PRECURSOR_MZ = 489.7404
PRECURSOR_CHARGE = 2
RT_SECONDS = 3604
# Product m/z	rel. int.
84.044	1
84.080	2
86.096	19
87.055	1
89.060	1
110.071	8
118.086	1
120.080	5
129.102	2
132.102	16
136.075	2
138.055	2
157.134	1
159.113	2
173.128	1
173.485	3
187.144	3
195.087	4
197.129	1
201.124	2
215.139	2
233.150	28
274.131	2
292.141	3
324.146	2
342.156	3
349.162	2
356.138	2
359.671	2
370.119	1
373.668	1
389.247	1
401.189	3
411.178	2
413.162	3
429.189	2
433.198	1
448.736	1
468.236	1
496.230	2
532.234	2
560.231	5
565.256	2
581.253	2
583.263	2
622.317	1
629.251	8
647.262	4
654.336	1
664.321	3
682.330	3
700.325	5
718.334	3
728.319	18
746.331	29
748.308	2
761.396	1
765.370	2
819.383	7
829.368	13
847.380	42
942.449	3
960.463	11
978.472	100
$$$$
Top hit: AM(ox)HGFSVTL
Assignment confidence: 55%
Other possibilities: HYQMSVTL 45%
Measured neutral mass: 977.466 Da
Fragment assignments, assuming the first: y1+ at 132.102; y2+ at 233.150; b3+ at 356.138; b4+ at 413.162; b5+ at 560.231; b6+ at 647.262; b7+ at 746.331; b7++ at 373.668; b8+ at 847.380; y2-H2O+ at 215.139; b3-CH4SO+ at 292.141; b4-CH4SO+ at 349.162; b5-CH4SO+ at 496.230; b6-CH4SO+ at 583.263; b6-H2O+ at 629.251; b7-CH4SO+ at 682.330; b7-H2O+ at 728.319; b8-H2O+ at 829.368; a5+ at 532.234; a7+ at 718.334; a8+ at 819.383; precursor+ at 978.472; internal VT-CO at 173.128; internal HG at 195.087; internal VT at 201.124; internal HGF at 342.156; internal HGFS at 429.189; Imm-L/I at 86.096; Imm-H at 110.071; Imm-F at 120.080

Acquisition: The biological material was derived from Homo sapiens. Sample conditions: run type: fraction series; strain: SK-N-MC expressing HLA-A*02:01; material: cells; health: Ewing sarcoma; treatment: untreated; extract: HLA class I peptides (bb7.2 immunoprecipitation); fraction: 5. Prep note: protease digestion skipped. Analysis was carried out on Orbitrap Fusion.